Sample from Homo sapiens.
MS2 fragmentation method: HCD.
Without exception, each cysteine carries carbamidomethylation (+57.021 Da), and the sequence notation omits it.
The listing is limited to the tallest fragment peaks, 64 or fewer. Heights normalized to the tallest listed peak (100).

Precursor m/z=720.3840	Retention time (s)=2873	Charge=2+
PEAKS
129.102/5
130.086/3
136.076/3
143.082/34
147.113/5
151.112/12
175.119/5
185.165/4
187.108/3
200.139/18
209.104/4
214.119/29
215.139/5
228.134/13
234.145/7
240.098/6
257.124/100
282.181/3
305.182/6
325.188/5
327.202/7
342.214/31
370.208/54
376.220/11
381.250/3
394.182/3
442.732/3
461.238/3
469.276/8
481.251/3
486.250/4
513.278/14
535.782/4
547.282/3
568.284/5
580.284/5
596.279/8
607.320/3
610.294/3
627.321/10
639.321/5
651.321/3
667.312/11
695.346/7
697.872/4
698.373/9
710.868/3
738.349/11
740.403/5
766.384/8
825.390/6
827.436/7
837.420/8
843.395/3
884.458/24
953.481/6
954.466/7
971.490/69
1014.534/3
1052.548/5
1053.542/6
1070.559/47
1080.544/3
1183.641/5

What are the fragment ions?
129.102 y1-H2O+, 130.086 y1-NH3+, 143.082 b1+, 147.113 y1+, 187.108 int(VS), 200.139 int(NI-CO), 209.104 int(HA), 228.134 int(NI), 234.145 y2+, 240.098 b2-NH3+, 257.124 b2+, 305.182 y3+, 327.202 int(NIV), 342.214 a3+, 370.208 b3+, 376.220 y4+, 394.182 int(NHAA), 442.732 y9++, 469.276 b4+, 486.250 y10++, 513.278 y5+, 535.782 y11++, 610.294 y6-NH3+, 627.321 y6+, 740.403 y7+, 827.436 y8+, 884.458 y9+, 953.481 y10-H2O+, 954.466 y10-NH3+, 971.490 y10+, 1052.548 y11-H2O+, 1070.559 y11+, 1183.641 y12+

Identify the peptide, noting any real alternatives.
(carb)-VNIVSGSLNHAASK
Est. probability: 99%
Other candidates: none